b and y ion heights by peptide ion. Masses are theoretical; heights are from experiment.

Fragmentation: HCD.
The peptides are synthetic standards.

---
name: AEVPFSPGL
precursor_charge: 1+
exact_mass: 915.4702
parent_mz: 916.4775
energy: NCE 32
x: [617.329, 286.176, 373.208, 201.087, 716.398, 300.155, 520.277, 631.309, 397.208, 189.123, 544.277]
relInt: [100, 83, 45, 37, 19, 18, 18, 11, 8, 4, 3]
assignment: ["y(6)", "y(3)", "y(4)", "b(2)", "y(7)", "b(3)", "y(5)", "b(6)", "b(4)", "y(2)", "b(5)"]

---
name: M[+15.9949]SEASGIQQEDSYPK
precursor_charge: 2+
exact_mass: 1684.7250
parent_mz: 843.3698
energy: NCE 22
x: [994.448, 244.166, 1251.585, 435.154, 1164.553, 235.075, 364.117, 692.292, 866.389, 1322.622, 522.186, 820.351, 494.261, 609.288, 738.330, 1107.532, 1442.574]
relInt: [100, 86, 71, 57, 57, 43, 43, 43, 43, 43, 29, 29, 14, 14, 14, 14, 14]
assignment: ["y(8)", "y(2)", "y(11)", "b(4)", "y(10)", "b(2)", "b(3)", "b(7)", "y(7)", "y(12)", "b(5)", "b(8)", "y(4)", "y(5)", "y(6)", "y(9)", "b(13)"]

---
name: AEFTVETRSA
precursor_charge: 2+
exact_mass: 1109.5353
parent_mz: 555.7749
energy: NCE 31
x: [763.394, 662.347, 910.463, 563.278, 201.087, 434.236, 348.155, 449.203, 455.735, 177.087, 333.188, 331.677, 934.463, 1021.495]
relInt: [100, 88, 86, 84, 69, 45, 11, 7, 5, 4, 4, 3, 3, 3]
assignment: ["y(7)", "y(6)", "y(8)", "y(5)", "b(2)", "y(4)", "b(3)", "b(4)", "y(8) 2+", "y(2)", "y(3)", "y(6) 2+", "b(8)", "b(9)"]

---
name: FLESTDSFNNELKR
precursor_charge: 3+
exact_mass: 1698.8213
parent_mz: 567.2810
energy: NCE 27
x: [720.342, 655.820, 261.160, 776.884, 612.304, 504.267, 561.781, 175.119, 773.426, 390.202, 416.298, 1007.527, 303.214, 460.751, 659.383, 920.495, 1122.554, 545.341, 693.309]
relInt: [100, 39, 29, 16, 12, 9, 8, 5, 5, 4, 3, 3, 2, 2, 2, 2, 2, 1, 1]
assignment: ["y(12) 2+", "y(11) 2+", "b(2)", "y(13) 2+", "y(10) 2+", "y(8) 2+", "y(9) 2+", "y(1)", "y(6)", "b(3)", "y(3)", "y(8)", "y(2)", "y(7) 2+", "y(5)", "y(7)", "y(9)", "y(4)", "b(6)"]